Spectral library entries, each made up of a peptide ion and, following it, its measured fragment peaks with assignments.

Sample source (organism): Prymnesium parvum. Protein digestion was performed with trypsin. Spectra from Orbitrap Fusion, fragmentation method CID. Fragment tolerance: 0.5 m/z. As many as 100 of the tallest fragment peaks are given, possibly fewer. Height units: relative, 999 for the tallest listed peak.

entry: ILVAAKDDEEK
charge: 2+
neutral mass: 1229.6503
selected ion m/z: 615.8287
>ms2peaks
175.08 <84>
199.24 <155> <a2>
200.16 <71>
213.17 <69>
227.15 <364> <b2>
228.33 <58>
240.13 <90>
258.14 <231> <y2-H2O>
259.16 <52>
272.19 <64>
276.19 <282> <y2>
277.11 <75>
311.25 <75>
326.25 <102> <b3>
327.19 <70>
328.13 <56>
328.85 <75>
342.18 <47>
343.10 <80>
355.18 <118>
356.09 <85>
360.18 <95>
369.26 <110> <a4>
371.31 <89>
373.06 <47>
374.28 <46>
387.19 <218> <y3-H2O>
388.20 <49>
397.17 <52> <b4>
401.12 <48>
402.28 <53>
405.22 <122> <y3>
421.03 <62>
424.18 <70>
437.35 <127>
442.03 <59>
442.34 <85>
453.73 <75>
460.25 <47>
468.24 <62> <b5>
468.93 <51>
470.24 <90>
481.33 <47>
488.26 <168>
499.32 <107>
500.28 <49>
501.30 <62>
502.76 <154> <y9 2+>
503.29 <637>
503.79 <266>
520.28 <87> <y4>
521.28 <124>
550.35 <48>
558.78 <64>
559.40 <52>
560.20 <390>
563.18 <46>
572.27 <288>
580.48 <58>
581.30 <103>
582.22 <56>
589.50 <52>
596.31 <55> <b6>
598.42 <770>
599.28 <319>
599.61 <133>
600.52 <60>
604.49 <171>
607.23 <462> <precursor-H2O 2+>
607.78 <999> <precursor-NH3 2+>
608.29 <104>
610.61 <71>
635.08 <92> <y5>
636.28 <50>
711.39 <90> <b7>
712.56 <140>
763.26 <53> <y6>
764.13 <73>
764.47 <80>
773.50 <47>
826.45 <66> <b8>
827.52 <215>
834.41 <154> <y7>
835.37 <301>
836.35 <70>
871.60 <57>
873.54 <188>
905.54 <262> <y8>
906.50 <477>
907.54 <143>
955.44 <84> <b9>
956.52 <420>
956.99 <55>
957.51 <205>
986.62 <52> <y9-H2O>
1004.46 <94> <y9>
1005.56 <424>
1006.46 <137>
1085.48 <81>
1086.53 <98>
//
How sure: 0.99

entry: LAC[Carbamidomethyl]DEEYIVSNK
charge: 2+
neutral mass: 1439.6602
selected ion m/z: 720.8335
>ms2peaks
226.09 <29>
244.30 <26>
261.16 <87> <y2>
276.08 <37>
288.23 <173>
313.20 <31>
331.23 <39> <y3-NH3>
345.19 <119> <b3>
346.11 <34>
347.19 <36>
348.20 <613> <y3>
349.19 <201>
358.20 <23>
398.32 <19>
430.21 <34> <y4-NH3>
447.26 <536> <y4>
448.30 <256>
449.27 <22>
458.68 <20>
460.14 <72> <b4>
461.17 <35>
462.31 <24>
497.29 <53>
521.90 <28>
534.15 <49>
535.14 <23>
543.35 <20> <y5-NH3>
560.38 <235> <y5>
561.25 <187>
571.14 <30>
589.23 <43> <b5>
590.03 <21>
590.34 <32>
607.91 <21>
619.55 <19>
620.30 <62>
620.75 <28>
621.16 <20>
625.37 <36>
628.76 <145> <y10 2+>
629.31 <999>
629.90 <137>
664.17 <20>
664.85 <90>
665.24 <35>
683.33 <23>
686.26 <23>
691.17 <35>
694.49 <21>
698.25 <27>
700.09 <31>
700.40 <35>
701.34 <40>
703.33 <73>
703.82 <44>
704.39 <41>
705.48 <26>
706.56 <24>
712.37 <161>
712.86 <119>
713.36 <25>
754.38 <21>
852.50 <83> <y7>
853.42 <161>
854.00 <28>
854.40 <49>
864.30 <36>
864.99 <21>
881.32 <55> <b7>
882.39 <149>
883.46 <22>
909.42 <38>
910.36 <35>
954.53 <23>
967.36 <21>
977.06 <28>
977.49 <26>
980.36 <22>
981.55 <148> <y8>
982.51 <194>
983.54 <39>
994.36 <127> <b8>
995.41 <308>
996.39 <95>
1042.59 <28>
1043.58 <22>
1065.53 <24> <a9>
1076.48 <38>
1093.50 <172> <b9>
1094.55 <523>
1095.47 <171>
1096.57 <150> <y9>
1097.54 <299>
1098.53 <118>
1155.59 <257>
1181.53 <58>
1256.59 <37> <y10>
1257.52 <251>
1258.52 <66>
1328.68 <40>
//
How sure: 0.99

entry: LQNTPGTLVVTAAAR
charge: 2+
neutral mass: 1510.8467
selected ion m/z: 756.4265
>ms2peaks
234.14 <50>
242.17 <63> <b2>
290.16 <59>
308.09 <49>
331.12 <47>
356.20 <55> <b3>
361.21 <54>
372.14 <54>
379.21 <48>
384.28 <50>
388.24 <55> <y4>
402.22 <791>
434.30 <57>
439.22 <89> <b4-H2O>
452.16 <54>
456.25 <49>
457.26 <201> <b4>
462.19 <123>
463.05 <59>
473.33 <139>
480.37 <86>
489.38 <53> <y5>
494.36 <114>
519.28 <77>
530.40 <263>
565.28 <86>
575.22 <54>
588.38 <104> <y6>
617.36 <179>
619.34 <87>
624.22 <84>
626.79 <105>
664.28 <77>
670.30 <70>
670.91 <68>
676.51 <78>
682.50 <206>
684.84 <58>
687.33 <99> <y7>
688.43 <112>
689.27 <62>
690.32 <87>
701.74 <65>
703.43 <70>
706.41 <87>
707.32 <124>
708.36 <82>
709.48 <49>
712.16 <58>
725.32 <66>
734.41 <51>
737.83 <50>
738.33 <212>
738.95 <115>
739.39 <69>
742.42 <136>
742.95 <122>
743.41 <83>
744.24 <247>
746.80 <96>
747.40 <469> <precursor-H2O 2+>
747.93 <94>
750.11 <64>
770.98 <110>
771.42 <302>
771.91 <62>
805.40 <50>
821.52 <71>
821.96 <204>
824.47 <205>
849.48 <89>
850.51 <111>
865.51 <284>
884.98 <49>
893.37 <110>
893.95 <562>
894.47 <144>
895.56 <301>
935.59 <84>
943.97 <117>
944.52 <329>
951.57 <58>
979.76 <86>
980.19 <123>
980.58 <67>
982.52 <274>
1021.56 <112>
1023.54 <118> <b10>
1024.10 <107>
1039.45 <125>
1052.34 <93>
1053.66 <53>
1055.67 <999> <y11>
1056.37 <54>
1110.57 <749>
1111.59 <111>
1156.56 <47> <y12>
1226.36 <58>
1270.59 <103>
1270.91 <165> <y13>
//
How sure: 0.98